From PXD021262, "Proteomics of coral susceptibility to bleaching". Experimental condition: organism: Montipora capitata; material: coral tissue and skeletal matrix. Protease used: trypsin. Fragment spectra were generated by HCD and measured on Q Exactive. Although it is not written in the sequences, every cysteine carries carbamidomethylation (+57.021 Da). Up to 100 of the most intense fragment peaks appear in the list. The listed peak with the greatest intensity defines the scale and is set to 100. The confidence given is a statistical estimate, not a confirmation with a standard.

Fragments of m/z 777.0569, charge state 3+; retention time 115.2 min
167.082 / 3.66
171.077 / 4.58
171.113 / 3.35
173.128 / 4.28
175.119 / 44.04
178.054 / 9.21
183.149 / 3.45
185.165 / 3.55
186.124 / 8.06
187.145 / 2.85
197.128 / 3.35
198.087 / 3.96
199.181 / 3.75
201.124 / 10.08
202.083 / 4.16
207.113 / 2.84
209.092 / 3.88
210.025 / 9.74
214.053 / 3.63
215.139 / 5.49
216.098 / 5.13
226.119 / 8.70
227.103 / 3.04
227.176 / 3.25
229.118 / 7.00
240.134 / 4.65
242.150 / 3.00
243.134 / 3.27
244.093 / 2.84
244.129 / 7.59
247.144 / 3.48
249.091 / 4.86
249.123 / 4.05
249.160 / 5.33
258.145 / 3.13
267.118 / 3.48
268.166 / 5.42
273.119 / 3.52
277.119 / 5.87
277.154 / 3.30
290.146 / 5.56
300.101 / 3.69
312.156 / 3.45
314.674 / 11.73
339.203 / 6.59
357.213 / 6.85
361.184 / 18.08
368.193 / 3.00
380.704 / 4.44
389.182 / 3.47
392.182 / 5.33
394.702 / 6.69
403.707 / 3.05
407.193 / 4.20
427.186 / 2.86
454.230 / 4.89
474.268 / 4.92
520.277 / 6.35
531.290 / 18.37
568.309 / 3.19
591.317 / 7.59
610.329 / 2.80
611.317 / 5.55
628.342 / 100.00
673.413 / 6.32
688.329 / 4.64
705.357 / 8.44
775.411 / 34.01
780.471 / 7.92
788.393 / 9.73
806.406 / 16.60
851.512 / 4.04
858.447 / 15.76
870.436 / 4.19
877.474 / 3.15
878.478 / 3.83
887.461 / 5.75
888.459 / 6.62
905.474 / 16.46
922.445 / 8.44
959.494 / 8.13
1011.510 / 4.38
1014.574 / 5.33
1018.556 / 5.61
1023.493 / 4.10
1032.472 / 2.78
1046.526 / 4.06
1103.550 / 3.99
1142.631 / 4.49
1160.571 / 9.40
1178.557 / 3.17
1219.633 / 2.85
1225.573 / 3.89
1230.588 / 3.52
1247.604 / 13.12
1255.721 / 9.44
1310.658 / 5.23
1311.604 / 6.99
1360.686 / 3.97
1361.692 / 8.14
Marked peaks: nothing assigned
Top hit: no confident match
Precursor neutral mass: 2328.149 Da